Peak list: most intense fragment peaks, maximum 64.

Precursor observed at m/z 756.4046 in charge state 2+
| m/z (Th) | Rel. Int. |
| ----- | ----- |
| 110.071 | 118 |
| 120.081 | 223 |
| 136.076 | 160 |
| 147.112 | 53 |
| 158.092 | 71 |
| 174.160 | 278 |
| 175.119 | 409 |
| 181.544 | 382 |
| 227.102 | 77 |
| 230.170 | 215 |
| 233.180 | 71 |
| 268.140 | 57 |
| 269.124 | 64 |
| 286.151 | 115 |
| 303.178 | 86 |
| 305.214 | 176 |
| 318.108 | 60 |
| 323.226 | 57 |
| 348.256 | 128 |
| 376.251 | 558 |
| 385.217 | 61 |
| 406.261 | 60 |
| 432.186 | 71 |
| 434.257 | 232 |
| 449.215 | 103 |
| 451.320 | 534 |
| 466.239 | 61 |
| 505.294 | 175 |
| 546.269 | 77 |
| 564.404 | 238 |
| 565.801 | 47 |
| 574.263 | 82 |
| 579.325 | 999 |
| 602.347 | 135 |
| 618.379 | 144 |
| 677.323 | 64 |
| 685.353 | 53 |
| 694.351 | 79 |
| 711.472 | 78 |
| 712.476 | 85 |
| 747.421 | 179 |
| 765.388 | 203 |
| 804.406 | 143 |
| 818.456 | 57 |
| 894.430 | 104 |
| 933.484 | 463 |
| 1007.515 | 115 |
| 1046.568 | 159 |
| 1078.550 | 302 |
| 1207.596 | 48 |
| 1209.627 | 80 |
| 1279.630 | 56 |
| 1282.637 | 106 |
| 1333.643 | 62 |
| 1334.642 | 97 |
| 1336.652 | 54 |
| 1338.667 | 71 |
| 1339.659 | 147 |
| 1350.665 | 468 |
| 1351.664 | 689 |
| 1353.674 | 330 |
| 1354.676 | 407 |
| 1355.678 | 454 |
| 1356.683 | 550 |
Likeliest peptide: [TMTpro]-EALEADLYQR
Probability correct: 0.99
Next best: none close
Modified residues: a TMTpro tag on the N-terminus
Error: -0.4 ppm
Explained intensity: 38%
Cleavages seen: 9 of 9
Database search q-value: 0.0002
Protein: DNA repair protein XRCC4 (Xrcc4, Q924T3)
Protein positions: 170-179
Taxon: Mus musculus
Residues whose order the peaks leave open: none
Ion assignments: y1 = 175.119, y2 = 303.178, y3 = 466.239, y4 = 579.325, y5 = 694.351, y6 = 765.388, y7 = 894.430, y8 = 1007.515, y9 = 1078.550, b1 = 434.257, b2 = 505.294, b3 = 618.379, b4 = 747.421, b5 = 818.456, b6 = 933.484, b7 = 1046.568, b8 = 1209.627, y1-NH3 = 158.092, y2-NH3 = 286.151, y3-NH3 = 449.215, y5-NH3 = 677.323, a1 = 406.261, imm(Y) = 136.076, whole tag = 305.214

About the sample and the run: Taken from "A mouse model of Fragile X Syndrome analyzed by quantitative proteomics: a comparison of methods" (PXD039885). The sample derives from Mus musculus. The sample: material: cerebellum; tmt mix: wild type and Fmr1 knockout. Proteins were subjected to digestion with trypsin. Spectra were acquired by HCD fragmentation; the instrument was Orbitrap Eclipse.